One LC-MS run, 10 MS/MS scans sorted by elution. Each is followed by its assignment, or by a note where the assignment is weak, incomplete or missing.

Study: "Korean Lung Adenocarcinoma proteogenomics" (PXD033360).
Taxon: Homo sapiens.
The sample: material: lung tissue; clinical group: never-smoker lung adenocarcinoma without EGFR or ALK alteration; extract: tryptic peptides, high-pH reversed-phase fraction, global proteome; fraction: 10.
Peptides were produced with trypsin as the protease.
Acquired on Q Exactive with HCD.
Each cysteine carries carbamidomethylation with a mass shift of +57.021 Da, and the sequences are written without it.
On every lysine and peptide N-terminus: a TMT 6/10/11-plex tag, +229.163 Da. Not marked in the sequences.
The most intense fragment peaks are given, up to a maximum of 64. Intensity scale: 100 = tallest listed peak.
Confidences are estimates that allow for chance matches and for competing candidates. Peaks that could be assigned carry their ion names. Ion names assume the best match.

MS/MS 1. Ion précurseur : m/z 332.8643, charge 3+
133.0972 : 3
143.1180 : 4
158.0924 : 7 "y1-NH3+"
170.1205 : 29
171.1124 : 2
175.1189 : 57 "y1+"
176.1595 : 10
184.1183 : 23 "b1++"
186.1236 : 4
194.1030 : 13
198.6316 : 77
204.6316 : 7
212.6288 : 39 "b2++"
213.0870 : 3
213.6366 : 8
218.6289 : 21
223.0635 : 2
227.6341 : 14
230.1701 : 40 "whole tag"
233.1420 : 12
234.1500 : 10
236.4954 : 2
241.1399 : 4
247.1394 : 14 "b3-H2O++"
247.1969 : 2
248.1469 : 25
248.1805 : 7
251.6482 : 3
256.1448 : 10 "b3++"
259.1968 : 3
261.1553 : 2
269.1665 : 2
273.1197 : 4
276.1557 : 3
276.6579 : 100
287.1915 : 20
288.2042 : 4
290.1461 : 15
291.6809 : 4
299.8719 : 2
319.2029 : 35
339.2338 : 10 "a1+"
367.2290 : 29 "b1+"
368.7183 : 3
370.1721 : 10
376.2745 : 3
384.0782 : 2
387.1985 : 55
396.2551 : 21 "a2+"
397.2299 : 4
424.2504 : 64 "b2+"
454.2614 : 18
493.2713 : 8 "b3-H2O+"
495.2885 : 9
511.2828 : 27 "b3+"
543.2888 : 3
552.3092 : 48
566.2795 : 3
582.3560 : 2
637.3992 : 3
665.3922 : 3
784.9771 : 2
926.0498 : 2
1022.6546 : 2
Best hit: HGSPGRR with an M+1 precursor 30%

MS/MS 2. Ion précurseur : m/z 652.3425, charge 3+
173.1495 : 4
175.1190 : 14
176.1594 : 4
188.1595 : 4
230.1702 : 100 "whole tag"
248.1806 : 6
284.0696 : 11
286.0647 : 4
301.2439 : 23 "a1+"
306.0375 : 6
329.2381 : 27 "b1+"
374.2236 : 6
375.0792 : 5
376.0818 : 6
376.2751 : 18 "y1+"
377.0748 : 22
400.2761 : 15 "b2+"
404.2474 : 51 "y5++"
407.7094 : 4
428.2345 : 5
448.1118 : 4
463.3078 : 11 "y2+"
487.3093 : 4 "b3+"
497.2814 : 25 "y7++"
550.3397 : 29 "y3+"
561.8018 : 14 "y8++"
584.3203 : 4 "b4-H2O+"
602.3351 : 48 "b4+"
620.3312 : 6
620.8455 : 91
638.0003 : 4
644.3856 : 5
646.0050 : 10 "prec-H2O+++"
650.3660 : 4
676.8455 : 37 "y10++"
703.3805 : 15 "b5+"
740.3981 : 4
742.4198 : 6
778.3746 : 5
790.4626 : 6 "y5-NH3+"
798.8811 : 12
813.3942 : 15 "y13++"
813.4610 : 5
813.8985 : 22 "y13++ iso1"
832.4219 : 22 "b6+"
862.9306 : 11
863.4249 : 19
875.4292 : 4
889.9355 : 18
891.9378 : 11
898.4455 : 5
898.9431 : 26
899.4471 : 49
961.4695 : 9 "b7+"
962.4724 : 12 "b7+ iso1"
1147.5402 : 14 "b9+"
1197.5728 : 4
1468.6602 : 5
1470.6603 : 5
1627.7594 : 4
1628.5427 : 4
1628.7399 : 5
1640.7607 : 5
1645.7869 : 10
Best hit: VASDTEEADRTSSK with an M+1 precursor 99%
Chemical formula: C74[13C]8H138N20[15N]2O32; Bonds covered: 11 of 13; Source protein: Arginine-glutamic acid dipeptide repeats protein (RERE, Q9P2R6)

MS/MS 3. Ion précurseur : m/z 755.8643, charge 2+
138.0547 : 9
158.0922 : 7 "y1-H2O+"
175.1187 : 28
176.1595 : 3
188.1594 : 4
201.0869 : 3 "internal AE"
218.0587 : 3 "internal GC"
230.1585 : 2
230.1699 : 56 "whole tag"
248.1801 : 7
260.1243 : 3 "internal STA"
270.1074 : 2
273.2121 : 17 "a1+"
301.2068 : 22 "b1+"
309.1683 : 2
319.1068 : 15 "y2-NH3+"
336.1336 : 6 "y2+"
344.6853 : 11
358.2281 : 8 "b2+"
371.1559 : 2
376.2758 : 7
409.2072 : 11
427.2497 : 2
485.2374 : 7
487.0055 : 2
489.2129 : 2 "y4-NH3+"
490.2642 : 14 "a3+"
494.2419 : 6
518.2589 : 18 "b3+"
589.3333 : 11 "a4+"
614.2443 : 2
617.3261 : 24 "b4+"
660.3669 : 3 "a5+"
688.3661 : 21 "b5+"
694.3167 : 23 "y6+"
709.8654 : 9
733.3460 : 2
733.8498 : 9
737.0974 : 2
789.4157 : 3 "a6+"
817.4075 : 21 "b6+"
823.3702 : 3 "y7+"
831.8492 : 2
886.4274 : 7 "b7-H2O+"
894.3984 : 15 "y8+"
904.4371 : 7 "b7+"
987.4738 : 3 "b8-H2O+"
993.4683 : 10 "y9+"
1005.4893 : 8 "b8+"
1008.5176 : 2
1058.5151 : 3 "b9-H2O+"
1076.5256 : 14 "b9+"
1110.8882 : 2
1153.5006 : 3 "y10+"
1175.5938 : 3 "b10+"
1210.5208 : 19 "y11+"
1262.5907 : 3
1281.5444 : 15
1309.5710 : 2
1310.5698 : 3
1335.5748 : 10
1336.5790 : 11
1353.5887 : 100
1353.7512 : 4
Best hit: AGCVAESTAVCR[Deamidated] 90%
Chemical formula: C57[13C]4H104N17[15N]O22S2; Precursor error: +1.5 ppm; Bonds covered: 10 of 11; Source protein: IgGFc-binding protein (FCGBP, Q9Y6R7)

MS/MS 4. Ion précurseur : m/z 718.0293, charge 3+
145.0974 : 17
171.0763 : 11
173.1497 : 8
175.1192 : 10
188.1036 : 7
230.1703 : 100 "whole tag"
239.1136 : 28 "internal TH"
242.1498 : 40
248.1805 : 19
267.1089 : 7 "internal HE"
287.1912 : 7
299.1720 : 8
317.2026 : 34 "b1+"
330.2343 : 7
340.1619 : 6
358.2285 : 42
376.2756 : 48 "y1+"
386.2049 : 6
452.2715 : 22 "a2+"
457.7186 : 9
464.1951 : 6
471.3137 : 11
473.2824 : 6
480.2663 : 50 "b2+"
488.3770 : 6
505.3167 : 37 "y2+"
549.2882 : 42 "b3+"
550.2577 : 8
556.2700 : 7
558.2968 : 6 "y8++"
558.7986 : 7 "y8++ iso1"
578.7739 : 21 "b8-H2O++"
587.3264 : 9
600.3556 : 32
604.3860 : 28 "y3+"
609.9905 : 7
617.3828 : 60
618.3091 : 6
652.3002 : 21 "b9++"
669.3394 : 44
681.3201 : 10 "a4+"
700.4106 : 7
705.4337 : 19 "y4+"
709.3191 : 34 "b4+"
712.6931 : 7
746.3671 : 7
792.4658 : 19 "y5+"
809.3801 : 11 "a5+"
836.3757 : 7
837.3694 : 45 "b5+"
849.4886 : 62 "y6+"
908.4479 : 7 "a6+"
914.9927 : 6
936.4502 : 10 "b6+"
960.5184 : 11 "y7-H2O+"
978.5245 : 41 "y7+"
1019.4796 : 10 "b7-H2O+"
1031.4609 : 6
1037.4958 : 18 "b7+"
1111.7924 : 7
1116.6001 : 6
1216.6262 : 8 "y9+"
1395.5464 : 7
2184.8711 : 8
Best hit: SYS[Dehydrated]CQVTHEGSTVEK 90%
Chemical formula: C86[13C]8H148N22[15N]2O31S; Precursor error: -0.5 ppm; Bonds covered: 14 of 14

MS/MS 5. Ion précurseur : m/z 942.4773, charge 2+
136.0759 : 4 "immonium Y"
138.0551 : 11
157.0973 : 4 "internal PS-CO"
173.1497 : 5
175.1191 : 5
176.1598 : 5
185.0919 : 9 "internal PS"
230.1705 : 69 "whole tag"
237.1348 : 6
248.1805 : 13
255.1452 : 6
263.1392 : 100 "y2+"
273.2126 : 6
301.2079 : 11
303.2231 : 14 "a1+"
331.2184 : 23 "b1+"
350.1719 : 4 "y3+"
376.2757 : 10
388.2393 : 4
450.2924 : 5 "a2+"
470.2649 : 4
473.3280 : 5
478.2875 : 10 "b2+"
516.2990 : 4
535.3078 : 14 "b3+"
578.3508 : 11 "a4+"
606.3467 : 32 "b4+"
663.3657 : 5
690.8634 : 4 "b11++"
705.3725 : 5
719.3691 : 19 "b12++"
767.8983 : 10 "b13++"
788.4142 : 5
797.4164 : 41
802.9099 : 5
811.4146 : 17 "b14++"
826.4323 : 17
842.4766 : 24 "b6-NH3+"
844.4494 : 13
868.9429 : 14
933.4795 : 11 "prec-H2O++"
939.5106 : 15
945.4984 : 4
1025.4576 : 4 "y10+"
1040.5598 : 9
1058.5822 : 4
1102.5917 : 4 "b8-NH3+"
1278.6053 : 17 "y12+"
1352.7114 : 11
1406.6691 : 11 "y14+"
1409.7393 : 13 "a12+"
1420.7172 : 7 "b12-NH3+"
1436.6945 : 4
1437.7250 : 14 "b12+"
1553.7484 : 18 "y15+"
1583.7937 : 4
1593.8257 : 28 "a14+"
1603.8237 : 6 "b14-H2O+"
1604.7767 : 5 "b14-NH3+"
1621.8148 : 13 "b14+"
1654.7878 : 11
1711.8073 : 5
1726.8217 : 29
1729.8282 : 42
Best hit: TFGAPRPYSSSGPSPF 99%
Chemical formula: C84[13C]4H127N20[15N]O25; Precursor error: -0.9 ppm; Bonds covered: 9 of 15; Source protein: Cordon-bleu protein-like 1 (COBLL1, Q53SF7); Specificity: one end was not made by the enzyme

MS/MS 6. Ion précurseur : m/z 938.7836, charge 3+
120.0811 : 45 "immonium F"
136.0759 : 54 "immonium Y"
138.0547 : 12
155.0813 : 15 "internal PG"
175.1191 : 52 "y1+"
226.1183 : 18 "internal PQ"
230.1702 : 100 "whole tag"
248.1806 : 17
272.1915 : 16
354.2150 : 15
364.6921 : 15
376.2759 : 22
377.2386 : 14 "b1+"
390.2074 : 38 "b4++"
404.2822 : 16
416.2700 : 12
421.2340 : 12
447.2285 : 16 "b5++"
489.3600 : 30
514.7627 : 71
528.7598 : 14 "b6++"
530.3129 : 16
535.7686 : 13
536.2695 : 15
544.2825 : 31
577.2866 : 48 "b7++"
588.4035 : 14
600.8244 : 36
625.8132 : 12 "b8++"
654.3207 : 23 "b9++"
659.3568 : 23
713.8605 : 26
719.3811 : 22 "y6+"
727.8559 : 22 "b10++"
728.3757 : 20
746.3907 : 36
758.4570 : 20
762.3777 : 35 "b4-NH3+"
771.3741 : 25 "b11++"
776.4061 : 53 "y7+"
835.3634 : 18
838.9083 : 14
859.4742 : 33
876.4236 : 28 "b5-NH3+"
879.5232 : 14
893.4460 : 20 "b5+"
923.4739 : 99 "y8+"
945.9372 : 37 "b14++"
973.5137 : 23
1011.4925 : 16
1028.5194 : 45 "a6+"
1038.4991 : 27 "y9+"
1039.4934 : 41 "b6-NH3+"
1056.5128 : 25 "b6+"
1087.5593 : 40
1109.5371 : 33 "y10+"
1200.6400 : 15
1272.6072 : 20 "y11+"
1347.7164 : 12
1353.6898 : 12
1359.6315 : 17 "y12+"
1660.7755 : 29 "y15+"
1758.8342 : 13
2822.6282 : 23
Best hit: FMRDNYPPGFSYADFGPQFTAR with an M+1 precursor 99%
Chemical formula: C128[13C]4H182N31[15N]O35S; Bonds covered: 15 of 21; Source protein: Tissue alpha-L-fucosidase (FUCA1, P04066)

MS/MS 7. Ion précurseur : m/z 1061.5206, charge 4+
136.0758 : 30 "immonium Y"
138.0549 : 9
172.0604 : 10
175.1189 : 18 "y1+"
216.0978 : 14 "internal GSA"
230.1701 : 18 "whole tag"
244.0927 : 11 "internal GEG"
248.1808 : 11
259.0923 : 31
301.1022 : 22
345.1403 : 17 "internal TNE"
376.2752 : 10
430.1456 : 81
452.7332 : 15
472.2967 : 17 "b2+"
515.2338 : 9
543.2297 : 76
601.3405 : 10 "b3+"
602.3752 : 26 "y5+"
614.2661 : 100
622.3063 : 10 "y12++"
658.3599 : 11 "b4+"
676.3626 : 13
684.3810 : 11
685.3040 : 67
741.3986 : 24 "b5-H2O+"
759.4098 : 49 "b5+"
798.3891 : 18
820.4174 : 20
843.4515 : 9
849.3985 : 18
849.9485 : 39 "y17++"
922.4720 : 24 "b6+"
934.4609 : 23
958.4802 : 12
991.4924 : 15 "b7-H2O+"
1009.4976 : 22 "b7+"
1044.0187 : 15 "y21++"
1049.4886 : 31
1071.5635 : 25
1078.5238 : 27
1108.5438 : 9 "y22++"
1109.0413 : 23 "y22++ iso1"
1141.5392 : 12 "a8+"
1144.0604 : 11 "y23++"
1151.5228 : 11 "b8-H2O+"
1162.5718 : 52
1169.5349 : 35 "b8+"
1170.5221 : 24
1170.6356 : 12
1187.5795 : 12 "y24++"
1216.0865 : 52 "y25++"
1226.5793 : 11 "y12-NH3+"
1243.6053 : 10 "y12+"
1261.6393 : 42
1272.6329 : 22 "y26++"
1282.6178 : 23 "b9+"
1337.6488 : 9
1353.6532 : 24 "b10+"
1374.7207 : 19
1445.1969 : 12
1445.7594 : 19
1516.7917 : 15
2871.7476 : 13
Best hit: LEEGTYSCLATNELGSAESSVDVALATPGEGGEDTLGRR with an M+2 precursor 98%
Chemical formula: C173[13C]4H287N48[15N]O69S; Bonds covered: 19 of 38; Source protein: Immunoglobulin superfamily containing leucine-rich repeat protein (ISLR, O14498)

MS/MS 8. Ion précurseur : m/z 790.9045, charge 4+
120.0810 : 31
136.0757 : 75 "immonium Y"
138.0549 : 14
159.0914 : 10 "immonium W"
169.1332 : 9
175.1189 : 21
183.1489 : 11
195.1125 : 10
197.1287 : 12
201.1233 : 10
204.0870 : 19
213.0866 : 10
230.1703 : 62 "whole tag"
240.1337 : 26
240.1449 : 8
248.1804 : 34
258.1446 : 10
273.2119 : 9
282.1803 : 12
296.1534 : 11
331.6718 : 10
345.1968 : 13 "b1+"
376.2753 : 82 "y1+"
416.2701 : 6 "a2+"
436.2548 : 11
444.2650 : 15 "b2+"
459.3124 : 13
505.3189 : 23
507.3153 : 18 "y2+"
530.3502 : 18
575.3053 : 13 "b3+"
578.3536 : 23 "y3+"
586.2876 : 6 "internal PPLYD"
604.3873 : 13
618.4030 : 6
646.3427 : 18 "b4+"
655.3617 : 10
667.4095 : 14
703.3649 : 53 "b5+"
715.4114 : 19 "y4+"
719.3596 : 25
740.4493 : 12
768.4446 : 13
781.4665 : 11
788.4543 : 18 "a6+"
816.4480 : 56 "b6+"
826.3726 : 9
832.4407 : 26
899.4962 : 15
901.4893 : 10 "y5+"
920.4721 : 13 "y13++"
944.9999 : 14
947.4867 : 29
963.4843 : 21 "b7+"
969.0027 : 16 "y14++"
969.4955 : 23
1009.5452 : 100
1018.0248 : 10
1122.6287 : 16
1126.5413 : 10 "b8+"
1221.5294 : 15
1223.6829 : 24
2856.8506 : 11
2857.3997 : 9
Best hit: DVMAGLM[Oxidation]YPPPLYDAHELWHAMK with an M+1 precursor 95%
Chemical formula: C140[13C]8H221N31[15N]2O37S3; Bonds covered: 15 of 22; Source protein: Annexin A10 (ANXA10, Q9UJ72)

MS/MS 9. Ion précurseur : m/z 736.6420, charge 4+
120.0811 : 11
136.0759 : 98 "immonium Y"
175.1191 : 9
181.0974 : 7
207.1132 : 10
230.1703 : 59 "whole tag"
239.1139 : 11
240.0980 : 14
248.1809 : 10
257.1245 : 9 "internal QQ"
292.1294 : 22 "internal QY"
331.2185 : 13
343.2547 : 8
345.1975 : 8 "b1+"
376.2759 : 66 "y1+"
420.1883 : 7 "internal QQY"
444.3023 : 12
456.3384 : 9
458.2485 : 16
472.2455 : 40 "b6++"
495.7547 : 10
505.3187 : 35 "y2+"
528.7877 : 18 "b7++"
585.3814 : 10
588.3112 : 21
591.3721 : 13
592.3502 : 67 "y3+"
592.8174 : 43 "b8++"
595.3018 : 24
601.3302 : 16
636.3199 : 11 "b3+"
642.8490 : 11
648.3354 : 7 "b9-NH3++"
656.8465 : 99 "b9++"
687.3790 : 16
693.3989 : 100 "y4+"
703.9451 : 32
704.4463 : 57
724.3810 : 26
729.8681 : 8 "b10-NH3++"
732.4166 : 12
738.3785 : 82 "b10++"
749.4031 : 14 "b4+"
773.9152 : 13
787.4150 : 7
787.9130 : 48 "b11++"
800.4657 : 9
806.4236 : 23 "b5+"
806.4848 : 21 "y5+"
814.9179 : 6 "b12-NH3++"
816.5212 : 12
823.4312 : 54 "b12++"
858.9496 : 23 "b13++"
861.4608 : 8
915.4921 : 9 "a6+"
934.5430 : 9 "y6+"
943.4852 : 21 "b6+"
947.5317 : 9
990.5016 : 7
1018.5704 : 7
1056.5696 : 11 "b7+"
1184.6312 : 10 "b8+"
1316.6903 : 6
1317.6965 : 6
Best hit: DQYLGHLQQYVAAYQQLTSEK with an M+2 precursor 98%
Chemical formula: C127[13C]8H207N31[15N]2O40; Bonds covered: 18 of 20; Source protein: Golgin subfamily A member 2 (GOLGA2, Q08379)

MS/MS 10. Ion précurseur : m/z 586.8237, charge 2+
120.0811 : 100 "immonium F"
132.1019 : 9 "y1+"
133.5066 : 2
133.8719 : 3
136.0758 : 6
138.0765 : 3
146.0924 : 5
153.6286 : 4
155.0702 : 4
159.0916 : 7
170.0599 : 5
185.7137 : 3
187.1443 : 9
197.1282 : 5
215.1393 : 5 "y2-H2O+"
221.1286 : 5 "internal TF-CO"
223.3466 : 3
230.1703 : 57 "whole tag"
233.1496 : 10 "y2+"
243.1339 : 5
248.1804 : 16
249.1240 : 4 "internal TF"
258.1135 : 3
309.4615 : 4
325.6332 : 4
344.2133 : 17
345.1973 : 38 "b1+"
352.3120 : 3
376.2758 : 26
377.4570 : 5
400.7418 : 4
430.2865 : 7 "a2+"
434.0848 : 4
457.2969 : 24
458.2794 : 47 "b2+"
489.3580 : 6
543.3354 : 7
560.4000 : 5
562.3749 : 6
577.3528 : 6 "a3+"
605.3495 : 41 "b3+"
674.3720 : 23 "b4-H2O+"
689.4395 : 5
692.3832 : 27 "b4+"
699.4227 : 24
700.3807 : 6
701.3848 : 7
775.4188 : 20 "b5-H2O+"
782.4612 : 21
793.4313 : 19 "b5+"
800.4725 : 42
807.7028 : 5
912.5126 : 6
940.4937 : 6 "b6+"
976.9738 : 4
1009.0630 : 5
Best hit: DLFSTFTI 99%
Chemical formula: C53[13C]4H86N9[15N]O16; Precursor error: +0.1 ppm; Bonds covered: 7 of 7; Source protein: Lysosomal alpha-mannosidase (MAN2B1, O00754); Specificity: one end was not made by the enzyme